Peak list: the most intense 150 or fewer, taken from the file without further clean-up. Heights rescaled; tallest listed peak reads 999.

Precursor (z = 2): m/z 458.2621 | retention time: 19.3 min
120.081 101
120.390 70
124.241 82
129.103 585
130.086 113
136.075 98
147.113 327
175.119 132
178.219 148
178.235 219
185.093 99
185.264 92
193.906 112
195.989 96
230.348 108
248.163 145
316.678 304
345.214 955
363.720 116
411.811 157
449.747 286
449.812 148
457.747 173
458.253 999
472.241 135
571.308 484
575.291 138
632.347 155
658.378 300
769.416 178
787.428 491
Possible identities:
1) KEVVDPTK | almost certain, 99%
Molecular formula: C40H70N10O14; Source protein: Alpha-2-HS-glycoprotein (AHSG, P12763); Location: 211-218; Taxon: Bos taurus; Neutral mass: 914.510 Da; Cleavage: one end was not made by the enzyme; Order not fixed by the main ion series: V3-D5
Peak assignments:
m/z 129.10: y(1)-H2O
m/z 130.09: y(1)-NH3
m/z 147.11: y(1)
m/z 248.16: y(2)
m/z 345.21: y(3)
m/z 449.75: precursor-NH3^2+
m/z 571.31: b(5)
m/z 658.38: y(6)
m/z 769.42: b(7)
m/z 787.43: y(7)

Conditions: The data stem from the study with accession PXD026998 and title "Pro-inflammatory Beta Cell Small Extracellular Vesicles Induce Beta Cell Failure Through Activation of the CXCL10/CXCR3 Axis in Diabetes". Material from Mus musculus was analysed. The sample: strain: MIN6; material: small extracellular vesicles from beta cells. Proteins were digested with trypsin. Instrument = Orbitrap Fusion Lumos; fragmentation = HCD.